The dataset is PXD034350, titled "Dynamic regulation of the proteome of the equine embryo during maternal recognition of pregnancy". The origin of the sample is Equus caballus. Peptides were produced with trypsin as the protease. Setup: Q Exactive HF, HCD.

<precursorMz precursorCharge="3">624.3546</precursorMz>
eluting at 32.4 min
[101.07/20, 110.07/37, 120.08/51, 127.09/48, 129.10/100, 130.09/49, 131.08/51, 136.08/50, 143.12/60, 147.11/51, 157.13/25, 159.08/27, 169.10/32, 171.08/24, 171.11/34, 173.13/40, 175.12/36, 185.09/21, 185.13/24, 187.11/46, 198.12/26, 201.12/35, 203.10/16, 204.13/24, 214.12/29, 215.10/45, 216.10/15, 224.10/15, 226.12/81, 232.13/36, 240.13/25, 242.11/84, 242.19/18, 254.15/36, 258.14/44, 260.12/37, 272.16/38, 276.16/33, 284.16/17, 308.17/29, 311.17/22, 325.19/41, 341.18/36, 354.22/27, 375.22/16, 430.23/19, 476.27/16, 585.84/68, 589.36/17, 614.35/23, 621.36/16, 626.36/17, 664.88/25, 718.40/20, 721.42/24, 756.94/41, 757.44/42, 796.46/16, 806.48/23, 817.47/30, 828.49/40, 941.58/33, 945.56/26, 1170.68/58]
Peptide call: [Carbamidomethyl]-TTVALSAPQKVELTVEK (0.90)
PTMs: carbamidomethylation on the N-terminus; Formula: C82H143N21O28; Mass error: +0.4 ppm; Matched intensity: 49%; Bond coverage: 15 of 16; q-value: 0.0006; Source protein: GM2 activator protein (GM2A, Q3S4D6); Residues: 72-88; Species: Equus caballus
Interpreted peaks: y1 at 147.11, y2 at 276.16, y3 at 375.22, y4 at 476.27, y5 at 589.36, y6 at 718.40, y7 at 817.47, y8 at 945.56, y10 at 1170.68, y10^2 at 585.84, y11^2 at 621.36, y12^2 at 664.88, y13^2 at 721.42, y14^2 at 756.94, b1 at 159.08, b2 at 260.12, b4 at 430.23, y1-H2O at 129.10, y1-NH3 at 130.09, y2-H2O at 258.14, b2-H2O at 242.11, b3-H2O at 341.18, a1 at 131.08, a2 at 232.13, int(TVA-H2O) at 254.15, int(TVA) at 272.16, int(PQK) at 354.22, immonium Q at 101.07, y14^2 iso1 at 757.44